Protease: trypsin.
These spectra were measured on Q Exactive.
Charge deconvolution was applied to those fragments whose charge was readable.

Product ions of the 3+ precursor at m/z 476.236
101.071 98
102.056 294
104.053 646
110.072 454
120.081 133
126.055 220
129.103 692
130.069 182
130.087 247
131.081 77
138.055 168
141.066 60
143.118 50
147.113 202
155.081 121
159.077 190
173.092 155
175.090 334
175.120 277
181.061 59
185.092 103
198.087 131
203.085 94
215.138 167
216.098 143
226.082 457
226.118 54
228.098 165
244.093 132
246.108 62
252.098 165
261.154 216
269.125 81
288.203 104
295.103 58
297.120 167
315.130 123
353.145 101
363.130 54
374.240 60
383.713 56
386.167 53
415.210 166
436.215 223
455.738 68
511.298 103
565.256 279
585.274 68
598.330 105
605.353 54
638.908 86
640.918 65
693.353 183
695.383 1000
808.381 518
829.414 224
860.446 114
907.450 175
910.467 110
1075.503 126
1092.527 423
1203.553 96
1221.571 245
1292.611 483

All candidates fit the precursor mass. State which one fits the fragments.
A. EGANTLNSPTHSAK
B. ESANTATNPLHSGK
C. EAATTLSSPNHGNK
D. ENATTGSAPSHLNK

The peptide is ENATTGSAPSHLNK (D). For the b and y ions, the match counts are 1 for A, 1 for B, 3 for C and 12 for D.

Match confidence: 0.99
Marked peaks: y1 = 147.11; y2 = 261.15; y2^2 = 131.08; y3 = 374.24; y4 = 511.30; y5 = 598.33; y6 = 695.38; y7^2 = 383.71; y9 = 910.47; y9^2 = 455.74; b2 = 244.09; b3 = 315.13; y1-H2O = 129.10; y1-NH3 = 130.09; b2-H2O = 226.08; b3-H2O = 297.12; a1 = 102.06; a2 = 216.10; int(TGS-H2O) = 228.10; int(TGS) = 246.11; immonium H = 110.07